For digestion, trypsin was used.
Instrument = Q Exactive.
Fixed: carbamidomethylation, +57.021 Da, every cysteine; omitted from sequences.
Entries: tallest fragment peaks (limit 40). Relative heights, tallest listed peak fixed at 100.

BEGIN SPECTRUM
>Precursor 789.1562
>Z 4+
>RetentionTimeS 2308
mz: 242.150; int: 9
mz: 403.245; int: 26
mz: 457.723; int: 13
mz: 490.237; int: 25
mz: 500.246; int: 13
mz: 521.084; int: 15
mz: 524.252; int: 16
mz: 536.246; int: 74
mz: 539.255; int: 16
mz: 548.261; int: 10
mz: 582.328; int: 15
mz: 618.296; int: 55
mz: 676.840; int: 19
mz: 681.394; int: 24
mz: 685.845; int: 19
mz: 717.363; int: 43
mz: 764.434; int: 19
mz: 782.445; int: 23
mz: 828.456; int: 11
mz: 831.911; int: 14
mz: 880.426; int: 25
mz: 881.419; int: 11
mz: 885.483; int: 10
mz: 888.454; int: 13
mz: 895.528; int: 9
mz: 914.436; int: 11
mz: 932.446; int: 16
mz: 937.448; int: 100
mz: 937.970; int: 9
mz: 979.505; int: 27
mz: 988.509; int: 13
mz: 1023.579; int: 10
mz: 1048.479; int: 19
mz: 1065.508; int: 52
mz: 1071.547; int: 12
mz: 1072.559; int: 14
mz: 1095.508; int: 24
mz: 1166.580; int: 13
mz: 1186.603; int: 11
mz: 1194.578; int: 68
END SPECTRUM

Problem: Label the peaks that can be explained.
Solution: [(490.237, "y4"), (618.296, "y5 +Q"), (717.363, "y6 +V"), (880.426, "y7 +Y"), (937.448, "y8 +G"), (1065.508, "y9 +Q"), (536.246, "b4"), (932.446, "b8"), (1095.508, "b9 +Y"), (548.261, "b9^2"), (1194.578, "b10 +V"), (831.911, "b15^2"), (888.454, "b16^2 +I"), (988.509, "b18^2 +VT"), (1048.479, "y9-NH3"), (524.252, "y9-H2O^2"), (914.436, "b8-H2O"), (457.723, "b8-H2O^2"), (539.255, "b9-H2O^2"), (979.505, "b18-H2O^2"), (1166.580, "a10"), (242.150, "int. IQ"), (582.328, "int. PAKGDI")]

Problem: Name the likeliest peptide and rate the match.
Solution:
  YRTDPPTTYVPAKGDIVTIQGYVQNNSR | 99%